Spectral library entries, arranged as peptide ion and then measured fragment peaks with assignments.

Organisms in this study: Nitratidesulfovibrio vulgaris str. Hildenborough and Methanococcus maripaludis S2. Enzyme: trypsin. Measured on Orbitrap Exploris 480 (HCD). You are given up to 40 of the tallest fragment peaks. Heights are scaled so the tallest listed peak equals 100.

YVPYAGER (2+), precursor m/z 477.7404
102.056(1) = immonium E
110.072(2)
129.103(11)
130.087(3)
136.076(37) = immonium Y
143.082(2)
147.113(16)
173.093(2)
175.119(5) = y1
191.086(7)
218.152(3)
219.081(20)
219.107(1)
223.109(3)
233.129(20) = internal-PY-CO
233.158(1)
235.145(50) = a2
242.189(4)
260.198(25)
261.125(9) = internal-PY
263.140(7) = b2
287.143(1)
332.164(11) = internal-PYA
346.673(62) = y6^2
346.753(1)
361.135(1)
361.183(6) = y3
381.216(2)
391.239(3)
415.195(3) = y4-NH3
432.223(38) = y4
468.743(2)
595.286(35) = y5
674.332(1) = y6-H2O
675.314(5) = y6-NH3
692.340(100) = y6
697.348(1)
740.255(1)
758.380(1)
769.413(1)
ID confidence: 0.99

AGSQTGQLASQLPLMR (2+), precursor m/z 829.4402
101.071(11) = a2
129.103(18)
175.120(16) = y1
185.129(8) = internal-LA
216.099(17) = b3
226.119(9)
228.135(42)
233.125(8)
299.173(46) = internal-GQL
326.147(11) = b4-H2O
344.159(8) = b4
367.235(12)
427.195(12) = b5-H2O
445.205(9) = b5
484.218(8) = b6-H2O
516.299(93) = y4
629.385(25) = y5
687.378(17)
725.356(13) = b8-H2O
743.375(11) = b8
757.443(17) = y6
770.459(11)
771.460(13)
814.419(8)
820.434(8) = precursor-H2O^2
844.475(70) = y7
915.512(100) = y8
953.449(15)
954.452(15)
1028.598(65) = y9
1037.510(22)
1129.572(9)
1147.646(8)
1148.640(10)
1156.653(23) = y10
1196.658(7) = y11-NH3
1213.680(69) = y11
1309.620(30)
1310.622(37)
1314.722(45) = y12
ID confidence: 0.99

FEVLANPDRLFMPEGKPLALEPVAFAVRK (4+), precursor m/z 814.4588
120.081(68) = immonium F
129.103(30) = y1-H2O
169.134(11)
186.125(11) = internal-GK
249.125(49) = a2
277.120(100) = b2
376.189(45) = b3
412.221(25) = internal-PEGK
444.279(40) = y8^2
473.320(10) = y4
620.391(22) = y5
691.430(41) = y6
693.395(11)
705.931(26) = y13^2
739.066(18)
808.448(10)
861.159(16) = y23^3
887.552(79) = y8
891.407(16)
899.176(23) = y24^3
900.471(23)
911.540(47) = y17^2
922.850(38) = y25^3
935.523(31)
945.468(12)
960.544(34) = y26^3
961.536(15)
970.538(14)
993.569(37) = y27^3
1016.596(21) = y9
1058.558(13)
1101.057(11)
1108.095(16)
1129.681(17) = y10
1157.621(17)
1184.627(12) = b21^2
1200.723(11) = y11
1302.690(13) = b11
1410.857(35) = y13
1433.732(18) = b12
ID confidence: 0.99